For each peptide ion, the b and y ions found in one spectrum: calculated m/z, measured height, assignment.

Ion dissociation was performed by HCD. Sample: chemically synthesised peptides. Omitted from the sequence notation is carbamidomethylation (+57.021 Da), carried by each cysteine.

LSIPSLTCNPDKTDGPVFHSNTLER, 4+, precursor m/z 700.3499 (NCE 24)
201.12[6] "b_2"
314.21[1] "b_3"
628.82[10] "y_11²⁺"
719.37[1] "y_6"
730.01[4] "y_19³⁺"
767.70[4] "y_20³⁺"
796.71[8] "y_21³⁺"
829.06[100] "y_22³⁺"
866.76[4] "y_23³⁺"
895.77[3] "y_24³⁺"

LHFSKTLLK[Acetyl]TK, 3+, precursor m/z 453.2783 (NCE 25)
147.11[2] "y_1"
248.16[6] "y_2"
251.15[49] "b_2"
307.18[3] "b_5²⁺"
322.72[4] "y_5²⁺"
357.70[8] "b_6²⁺"
373.24[4] "y_6²⁺"
398.22[10] "b_3"
414.24[6] "b_7²⁺"
418.27[19] "y_3"
437.29[8] "y_7²⁺"
470.78[2] "b_8²⁺"
480.81[9] "y_8²⁺"
485.25[5] "b_4"
531.35[43] "y_4"
554.34[100] "y_9²⁺"
555.84[3] "b_9²⁺"
613.35[14] "b_5"
622.87[22] "y_10²⁺"
644.43[24] "y_5"
714.39[2] "b_6"
745.48[15] "y_6"
873.58[2] "y_7"
960.61[2] "y_8"

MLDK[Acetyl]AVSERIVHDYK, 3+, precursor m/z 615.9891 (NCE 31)
147.11[7] "y_1"
245.13[9] "b_2"
310.18[30] "y_2"
360.16[1] "b_3"
425.20[7] "y_3"
530.26[1] "b_4"
536.78[1] "b_9²⁺"
562.26[7] "y_4"
573.80[9] "y_9²⁺"
601.30[1] "b_5"
623.33[11] "y_10²⁺"
658.85[22] "y_11²⁺"
661.33[1] "y_5"
743.90[23] "y_12²⁺"
768.90[6] "b_13²⁺"
801.42[100] "y_13²⁺"
857.96[38] "y_14²⁺"
930.52[1] "y_7"
1146.59[5] "y_9"
1245.66[2] "y_10"
1284.70[1] "b_11"
1316.70[1] "y_11"

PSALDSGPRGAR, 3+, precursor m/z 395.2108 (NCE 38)
175.12[20] "y_1"
185.09[7] "b_2"
246.16[1] "y_2"
256.13[3] "b_3"
278.67[3] "y_5²⁺"
303.18[12] "y_3"
307.18[6] "y_6²⁺"
350.70[100] "y_7²⁺"
408.21[8] "y_8²⁺"
464.75[9] "y_9²⁺"
500.27[16] "y_10²⁺"
543.79[42] "y_11²⁺"
613.35[1] "y_6"
700.38[3] "y_7"
815.41[2] "y_8"

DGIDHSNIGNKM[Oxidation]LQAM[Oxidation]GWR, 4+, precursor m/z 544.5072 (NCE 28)
173.06[15] "b_2"
175.12[12] "y_1"
283.13[11] "y_4²⁺"
286.14[6] "b_3"
318.65[15] "y_5²⁺"
361.20[6] "y_2"
370.15[9] "b_7²⁺"
418.22[64] "y_3"
426.70[8] "b_8²⁺"
433.53[3] "b_12³⁺"
471.23[2] "b_13³⁺"
513.91[2] "b_14³⁺"
538.23[2] "b_5"
565.26[50] "y_4"
576.28[6] "b_11²⁺"
576.79[16] "y_9²⁺"
592.29[11] "y_15³⁺"
630.63[40] "y_16³⁺"
633.81[27] "y_10²⁺"
636.29[84] "y_5"
649.79[14] "b_12²⁺"
662.32[100] "y_11²⁺"
668.32[30] "y_17³⁺"
687.33[18] "y_18³⁺"
706.34[26] "b_13²⁺"
718.86[8] "y_12²⁺"
739.30[68] "b_7"
764.35[14] "y_6"
770.36[13] "b_14²⁺"
805.88[8] "b_15²⁺"
819.40[10] "y_14²⁺"
852.38[15] "b_8"
877.43[12] "y_7"
909.41[3] "b_9"
1023.45[7] "b_10"
1024.47[8] "y_8"
1151.54[3] "b_11"

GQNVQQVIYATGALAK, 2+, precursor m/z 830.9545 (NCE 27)
147.11[5] "y_1"
186.09[42] "b_2"
218.15[12] "y_2"
300.13[71] "b_3"
331.23[10] "y_3"
399.20[49] "b_4"
402.27[5] "y_4"
459.29[17] "y_5"
527.26[12] "b_5"
560.34[25] "y_6"
631.38[34] "y_7"
631.86[4] "y_12²⁺"
655.32[12] "b_6"
754.38[16] "b_7"
794.44[79] "y_8"
802.44[2] "y_15²⁺"
867.47[10] "b_8"
907.52[95] "y_9"
1006.59[68] "y_10"
1030.53[4] "b_9"
1101.57[3] "b_10"
1134.65[74] "y_11"
1202.62[2] "b_11"
1262.71[100] "y_12"
1330.68[2] "b_13"
1361.78[20] "y_13"
1475.82[13] "y_14"

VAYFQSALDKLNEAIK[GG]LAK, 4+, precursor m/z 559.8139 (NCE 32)
147.11[20] "y_1"
171.11[50] "b_2"
218.15[28] "y_2"
331.23[31] "y_3"
334.18[34] "b_3"
343.73[6] "y_5²⁺"
481.24[13] "b_4"
573.37[74] "y_4"
609.30[8] "b_5"
621.38[16] "y_10²⁺"
678.90[37] "y_11²⁺"
686.46[44] "y_5"
696.34[7] "b_6"
735.44[61] "y_12²⁺"
740.38[9] "b_13²⁺"
757.49[28] "y_6"
767.37[5] "b_7"
770.96[46] "y_13²⁺"
814.47[100] "y_14²⁺"
878.50[42] "y_15²⁺"
880.46[3] "b_8"
886.54[18] "y_7"
952.04[26] "y_16²⁺"
1000.58[35] "y_8"
1113.66[22] "y_9"
1241.76[5] "y_10"
1356.78[5] "y_11"

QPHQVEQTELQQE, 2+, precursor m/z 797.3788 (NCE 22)
148.06[8] "y_1"
276.12[100] "y_2"
404.18[42] "y_3"
517.26[33] "y_4"
539.25[25] "b_9²⁺"
595.79[25] "b_10²⁺"
659.82[58] "b_11²⁺"
723.85[92] "b_12²⁺"
747.35[8] "y_6"
847.41[17] "b_7"
948.45[8] "b_8"
1077.50[42] "b_9"
1190.58[50] "b_10"
1318.64[67] "b_11"

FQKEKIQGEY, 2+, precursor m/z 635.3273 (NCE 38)
182.08[100] "y_1"
276.13[73] "b_2"
311.12[5] "y_2"
368.15[9] "y_3"
387.73[5] "b_6²⁺"
404.23[7] "b_3"
496.20[15] "y_4"
497.76[4] "y_8²⁺"
533.27[35] "b_4"
609.29[9] "y_5"
661.37[7] "b_5"
737.38[26] "y_6"
774.45[16] "b_6"
866.43[26] "y_7"
902.51[10] "b_7"
959.53[5] "b_8"
994.52[95] "y_8"

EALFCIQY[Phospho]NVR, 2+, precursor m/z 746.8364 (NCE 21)
175.12[13] "y_1"
201.09[17] "b_2"
274.19[5] "y_2"
314.17[31] "b_3"
388.23[12] "y_3"
461.24[18] "b_4"
516.72[20] "y_7²⁺"
590.25[100] "y_8²⁺"
621.27[13] "b_5"
631.26[30] "y_4"
646.80[69] "y_9²⁺"
682.32[5] "y_10²⁺"
734.35[13] "b_6"
759.32[58] "y_5"
862.41[5] "b_7"
872.40[52] "y_6"
1032.43[75] "y_7"
1105.44[3] "b_8"
1179.50[34] "y_8"
1219.49[1] "b_9"
1292.59[3] "y_9"
1318.55[3] "b_10"

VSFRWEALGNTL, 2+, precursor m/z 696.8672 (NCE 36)
132.10[19] "y_1"
187.11[9] "b_2"
233.15[37] "y_2"
347.19[1] "y_3"
403.20[3] "b_6²⁺"
438.72[4] "b_7²⁺"
490.28[31] "b_4"
517.30[2] "y_5"
523.77[2] "b_9²⁺"
631.32[10] "b_11²⁺"
676.36[10] "b_5"
805.40[76] "b_6"
876.44[100] "b_7"
989.52[57] "b_8"
1046.54[66] "b_9"
1059.56[3] "y_9"
1160.58[63] "b_10"
1206.63[5] "y_10"
1261.63[2] "b_11"
1293.66[4] "y_11"

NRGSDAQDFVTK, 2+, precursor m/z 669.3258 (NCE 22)
147.11[21] "y_1"
248.16[86] "y_2"
271.15[11] "b_2"
347.23[17] "y_3"
422.68[11] "b_8²⁺"
494.30[84] "y_4"
496.22[12] "b_9²⁺"
530.23[77] "b_5"
545.75[16] "b_10²⁺"
596.27[31] "b_11²⁺"
808.42[60] "y_7"
844.35[100] "b_8"
991.42[33] "b_9"
1067.50[13] "y_10"
1090.49[82] "b_10"
1191.54[36] "b_11"

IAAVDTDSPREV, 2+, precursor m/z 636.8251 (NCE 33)
185.13[100] "b_2"
256.17[89] "b_3"
355.23[6] "b_4"
403.23[2] "y_3"
470.26[2] "b_5"
500.28[14] "y_4"
509.25[1] "y_9²⁺"
587.31[37] "y_5"
702.34[17] "y_6"
803.39[32] "y_7"
918.42[77] "y_8"
1017.48[26] "y_9"
1088.52[34] "y_10"
1159.56[15] "y_11"

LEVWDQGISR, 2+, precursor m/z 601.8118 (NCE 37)
175.12[16] "y_1"
243.13[100] "b_2"
262.15[11] "y_2"
342.20[6] "b_3"
375.24[3] "y_3"
432.26[20] "y_4"
528.28[2] "b_4"
560.32[58] "y_5"
675.34[62] "y_6"
861.42[78] "y_7"
960.49[47] "y_8"
1089.53[10] "y_9"